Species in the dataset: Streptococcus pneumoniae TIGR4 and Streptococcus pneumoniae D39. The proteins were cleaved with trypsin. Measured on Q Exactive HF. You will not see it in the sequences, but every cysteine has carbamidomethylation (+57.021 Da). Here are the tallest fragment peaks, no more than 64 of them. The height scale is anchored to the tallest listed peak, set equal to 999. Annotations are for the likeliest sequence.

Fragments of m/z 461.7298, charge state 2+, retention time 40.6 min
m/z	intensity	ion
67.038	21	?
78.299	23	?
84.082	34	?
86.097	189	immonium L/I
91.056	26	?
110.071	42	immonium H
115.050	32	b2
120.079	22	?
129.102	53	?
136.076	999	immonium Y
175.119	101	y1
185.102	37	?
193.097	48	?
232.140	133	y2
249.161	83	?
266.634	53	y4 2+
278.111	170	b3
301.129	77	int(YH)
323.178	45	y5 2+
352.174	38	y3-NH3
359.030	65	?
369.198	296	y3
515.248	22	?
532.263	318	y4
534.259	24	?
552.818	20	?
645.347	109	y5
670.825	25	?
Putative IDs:
  GGYLYHGR: high
Mods: none
Elemental formula: C42H59N13O11
Error: -0.7 ppm
Cleavages seen: 6 of 7
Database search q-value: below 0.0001
Precursor neutral mass: 921.445 Da
Order not shown by the fragments: none